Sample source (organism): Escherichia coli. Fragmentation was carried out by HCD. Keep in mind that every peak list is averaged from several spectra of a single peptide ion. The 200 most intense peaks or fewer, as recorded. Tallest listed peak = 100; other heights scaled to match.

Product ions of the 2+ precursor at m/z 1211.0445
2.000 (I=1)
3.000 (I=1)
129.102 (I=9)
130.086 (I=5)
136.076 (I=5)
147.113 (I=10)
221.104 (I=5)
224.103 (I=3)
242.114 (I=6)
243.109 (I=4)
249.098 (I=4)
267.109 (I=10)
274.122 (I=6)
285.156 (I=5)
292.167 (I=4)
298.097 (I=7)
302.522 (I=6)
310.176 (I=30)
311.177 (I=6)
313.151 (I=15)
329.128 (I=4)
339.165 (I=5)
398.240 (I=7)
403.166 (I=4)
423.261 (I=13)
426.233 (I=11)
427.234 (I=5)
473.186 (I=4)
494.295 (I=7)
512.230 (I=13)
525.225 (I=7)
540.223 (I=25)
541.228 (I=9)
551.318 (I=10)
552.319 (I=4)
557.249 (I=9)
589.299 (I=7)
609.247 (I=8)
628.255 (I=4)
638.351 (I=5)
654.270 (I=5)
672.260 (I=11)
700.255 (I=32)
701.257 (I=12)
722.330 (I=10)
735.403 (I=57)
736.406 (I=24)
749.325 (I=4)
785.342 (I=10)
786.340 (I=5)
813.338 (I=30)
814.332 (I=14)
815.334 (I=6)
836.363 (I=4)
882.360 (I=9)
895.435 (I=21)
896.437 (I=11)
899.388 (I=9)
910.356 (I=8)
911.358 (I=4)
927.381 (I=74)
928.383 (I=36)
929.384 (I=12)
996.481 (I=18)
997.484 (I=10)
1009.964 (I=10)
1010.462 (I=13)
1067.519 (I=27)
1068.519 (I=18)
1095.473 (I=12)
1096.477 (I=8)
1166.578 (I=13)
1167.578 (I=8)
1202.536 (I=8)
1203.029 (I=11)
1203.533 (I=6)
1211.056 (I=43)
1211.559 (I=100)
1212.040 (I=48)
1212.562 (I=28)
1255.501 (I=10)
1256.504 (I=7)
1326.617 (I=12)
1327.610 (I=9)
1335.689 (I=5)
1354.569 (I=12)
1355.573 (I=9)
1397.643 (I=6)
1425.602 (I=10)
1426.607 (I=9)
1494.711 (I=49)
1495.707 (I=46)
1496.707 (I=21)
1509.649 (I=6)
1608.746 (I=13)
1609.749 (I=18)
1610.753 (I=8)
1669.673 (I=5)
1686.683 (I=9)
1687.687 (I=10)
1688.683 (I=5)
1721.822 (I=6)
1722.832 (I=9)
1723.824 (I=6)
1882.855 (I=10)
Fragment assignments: 147.113 y1, 310.176 y2, 423.261 y3, 494.295 y4, 551.318 y5, 638.351 y6, 735.403 y7, 895.435 y8, 996.481 y9, 1067.519 y10, 1166.578 y11, 1326.617 y12, 1397.643 y13, 1494.711 y14, 1608.746 y15, 1721.822 y16, 1009.964 y18(2+), 274.122 b2, 403.166 b3, 540.223 b4, 700.255 b5, 813.338 b6, 927.381 b7, 1095.473 b9, 1255.501 b10, 628.255 b10(2+), 1354.569 b11, 1425.602 b12, 1686.683 b14, 129.102 y1-H2O, 130.086 y1-NH3, 292.167 y2-H2O, 910.356 b7-NH3, 1669.673 b14-NH3, 512.230 a4, 672.260 a5, 785.342 a6, 899.388 a7, 1202.536 precursor-NH3(2+), 1211.056 precursor(2+), 224.103 int(PSG-H2O), 242.114 int(PSG), 249.098 int(EH-H2O), 267.109 int(EH), 298.097 int(HC(+57.02)), 313.151 int(PSGA), 329.128 int(PAC(+57.02)), 426.233 int(PSGAI), 525.225 int(HC(+57.02)LN), 589.299 int(PSGAIY), 136.076 Imm-Y, 311.177 y2 13C, 427.234 int(PSGAI) 13C, 541.228 b4 13C, 552.319 y5 13C, 701.257 b5 13C, 736.406 y7 13C, 786.340 a6 13C, 814.332 b6 13C, 815.334 b6 13C2, 896.437 y8 13C, 911.358 b7-NH3 13C, 928.383 b7 13C, 929.384 b7 13C2, 997.484 y9 13C, 1010.462 y18(2+) 13C, 1068.519 y10 13C, 1096.477 b9 13C, 1167.578 y11 13C, 1203.029 precursor-NH3(2+) 13C, 1203.533 precursor-NH3(2+) 13C2, 1211.559 precursor(2+) 13C, 1256.504 b10 13C, 1327.610 y12 13C, 1355.573 b11 13C, 1426.607 b12 13C, 1495.707 y14 13C, 1496.707 y14 13C2, 1609.749 y15 13C, 1610.753 y15 13C2, 1687.687 b14 13C, 1688.683 b14 13C2, 1722.832 y16 13C, 1723.824 y16 13C2
Rank 1: LC(+57.02)EHC(+57.02)LNPAC(+57.02)VATC(+57.02)PSGAIYK
Assignment confidence: confident
Lower-ranked matches: -
PTMs: carbamidomethylation on C2, carbamidomethylation on C5, carbamidomethylation on C10 and carbamidomethylation on C14; Elemental formula: C101H161N29O32S4; Explained intensity: 87%; Bonds covered: 19 of 20; Source protein: Respiratory nitrate reductase 1 beta chain (narH, P11349); Residues: 183-203